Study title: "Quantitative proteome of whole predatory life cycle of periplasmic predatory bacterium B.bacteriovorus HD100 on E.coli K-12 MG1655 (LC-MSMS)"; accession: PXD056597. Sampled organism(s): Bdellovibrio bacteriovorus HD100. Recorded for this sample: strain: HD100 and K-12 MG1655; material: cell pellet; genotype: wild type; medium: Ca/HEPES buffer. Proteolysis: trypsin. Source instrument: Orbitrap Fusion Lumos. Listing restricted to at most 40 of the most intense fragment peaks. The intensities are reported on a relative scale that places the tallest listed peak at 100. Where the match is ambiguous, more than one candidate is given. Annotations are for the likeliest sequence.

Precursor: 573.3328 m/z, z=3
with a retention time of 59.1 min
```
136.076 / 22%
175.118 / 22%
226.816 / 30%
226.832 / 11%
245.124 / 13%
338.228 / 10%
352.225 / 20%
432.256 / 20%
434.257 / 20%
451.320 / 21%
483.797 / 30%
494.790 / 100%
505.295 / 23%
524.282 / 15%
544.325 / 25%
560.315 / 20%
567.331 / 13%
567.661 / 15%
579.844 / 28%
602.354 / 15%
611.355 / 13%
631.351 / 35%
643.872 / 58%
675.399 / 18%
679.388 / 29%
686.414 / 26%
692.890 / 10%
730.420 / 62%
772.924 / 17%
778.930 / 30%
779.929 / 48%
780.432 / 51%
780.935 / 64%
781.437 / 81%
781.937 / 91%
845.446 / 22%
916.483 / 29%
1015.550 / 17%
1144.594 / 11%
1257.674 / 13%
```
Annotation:
y1+ 175.118
y4+ 432.256
y5+ 560.315
y6+ 631.351
y7+ 730.420
y8+ 845.446
y9+ 916.483
y10+ 1015.550
y11+ 1144.594
y12+ 1257.674
b3++ 352.225
b6++ 494.790
b7++ 544.325
b8++ 579.844
b9++ 643.872
b10++ 679.388
y2-NH3+ 245.124
b3-NH3+ 686.414
parent-H2O+++ 567.331
parent-NH3+++ 567.661
Assignment: [TMTpro]-RIEVADVAQAVSR (99%)
Mods: a TMTpro tag on the N-terminus
Chemical formula: C67[13C]7H129N21[15N]2O23
Calculated monoisotopic mass: 1716.9807 Da
Share of listed intensity explained: 48%
Bond coverage: 11 of 12
Protein: DNA polymerase III subunit delta (Bd1464, Q6MN02)
Taxon: Bdellovibrio bacteriovorus
Precursor neutral mass: 1716.977 Da